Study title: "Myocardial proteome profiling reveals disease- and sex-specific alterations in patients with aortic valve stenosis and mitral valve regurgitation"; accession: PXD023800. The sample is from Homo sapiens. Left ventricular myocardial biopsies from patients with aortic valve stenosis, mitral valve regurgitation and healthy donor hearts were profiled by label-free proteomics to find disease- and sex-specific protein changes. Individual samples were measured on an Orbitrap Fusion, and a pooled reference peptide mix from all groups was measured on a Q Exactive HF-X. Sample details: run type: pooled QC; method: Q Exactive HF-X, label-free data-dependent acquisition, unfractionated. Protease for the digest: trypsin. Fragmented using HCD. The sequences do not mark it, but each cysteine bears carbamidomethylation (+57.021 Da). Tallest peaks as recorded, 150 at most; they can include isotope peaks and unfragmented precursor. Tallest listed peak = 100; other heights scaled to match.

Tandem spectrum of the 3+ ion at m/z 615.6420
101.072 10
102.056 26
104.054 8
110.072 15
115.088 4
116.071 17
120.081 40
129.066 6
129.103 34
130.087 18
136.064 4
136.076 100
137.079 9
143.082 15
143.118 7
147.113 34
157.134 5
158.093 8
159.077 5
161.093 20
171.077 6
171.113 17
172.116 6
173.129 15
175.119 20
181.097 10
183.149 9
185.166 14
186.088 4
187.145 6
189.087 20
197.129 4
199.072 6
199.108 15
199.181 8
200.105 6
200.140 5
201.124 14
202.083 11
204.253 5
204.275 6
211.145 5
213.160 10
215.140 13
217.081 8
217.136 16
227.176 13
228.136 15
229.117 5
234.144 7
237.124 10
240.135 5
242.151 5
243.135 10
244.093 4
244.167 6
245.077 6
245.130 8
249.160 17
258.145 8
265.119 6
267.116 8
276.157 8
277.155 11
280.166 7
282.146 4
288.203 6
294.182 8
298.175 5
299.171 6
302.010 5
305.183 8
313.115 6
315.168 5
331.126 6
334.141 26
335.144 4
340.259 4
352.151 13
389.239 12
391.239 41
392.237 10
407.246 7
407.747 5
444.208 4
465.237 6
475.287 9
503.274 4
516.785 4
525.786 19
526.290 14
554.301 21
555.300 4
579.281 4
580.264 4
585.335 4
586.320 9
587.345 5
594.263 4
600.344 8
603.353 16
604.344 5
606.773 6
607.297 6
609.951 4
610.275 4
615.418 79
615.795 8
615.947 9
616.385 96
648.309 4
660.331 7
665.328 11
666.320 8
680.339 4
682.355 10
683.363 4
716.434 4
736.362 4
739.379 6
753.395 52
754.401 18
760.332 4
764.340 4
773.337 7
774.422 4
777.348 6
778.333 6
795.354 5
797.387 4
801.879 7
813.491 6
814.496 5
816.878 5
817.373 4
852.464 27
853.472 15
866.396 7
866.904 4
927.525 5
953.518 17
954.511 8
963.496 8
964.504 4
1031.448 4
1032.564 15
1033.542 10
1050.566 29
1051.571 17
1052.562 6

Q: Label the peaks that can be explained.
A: {"147.113": "y1", "294.182": "y2", "391.239": "y3", "554.301": "y4", "682.355": "y5", "753.395": "y6", "852.464": "y7", "953.518": "y8", "1050.566": "y9", "525.786": "y9++", "189.087": "b2", "352.151": "b3", "465.237": "b4", "579.281": "b5", "795.354": "b7", "129.103": "y1-H2O", "130.087": "y1-NH3", "277.155": "y2-NH3", "665.328": "y5-NH3", "736.362": "y6-NH3", "1032.564": "y9-H2O", "1033.542": "y9-NH3", "516.785": "y9-H2O++", "171.077": "b2-H2O", "334.141": "b3-H2O", "777.348": "b7-H2O", "778.333": "b7-NH3", "161.093": "a2", "143.118": "internal VA-CO", "171.113": "internal VA", "173.129": "internal TV-CO", "181.097": "internal PT-H2O", "199.072": "internal SE-H2O", "199.108": "internal PT", "200.105": "internal AQ", "200.140": "internal LN-CO", "201.124": "internal TV", "202.083": "internal NS", "217.081": "internal SE", "217.136": "internal PF-CO", "228.136": "internal LN", "237.124": "internal TY-CO", "245.130": "internal PF", "265.119": "internal TY", "280.166": "internal PTV-H2O", "298.175": "internal PTV", "299.171": "internal VAQ", "313.115": "internal NSE-H2O", "315.168": "internal LNS", "331.126": "internal NSE", "444.208": "internal LNSE", "101.072": "Q immonium", "102.056": "E immonium", "120.081": "F immonium", "136.076": "Y immonium", "137.079": "Y immonium iso1", "172.116": "internal VA iso1", "335.144": "b3-H2O iso1", "526.290": "y9++ iso1", "555.300": "y4 iso1", "683.363": "y5 iso1", "754.401": "y6 iso1", "853.472": "y7 iso1", "1051.571": "y9 iso1"}

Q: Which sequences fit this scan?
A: STYLNSEPTVAQYPFK
Confidence in the match: very strong

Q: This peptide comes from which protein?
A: Titin (TTN, Q8WZ42), residues 23251 to 23266.

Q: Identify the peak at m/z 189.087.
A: At m/z 189.087: b2, corresponding to the first 2 residues (ST), charge 1+.

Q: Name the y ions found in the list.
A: y1, y2, y3, y4, y5, y6, y7, y8 and y9.

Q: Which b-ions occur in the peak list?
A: b2, b3, b4, b5 and b7.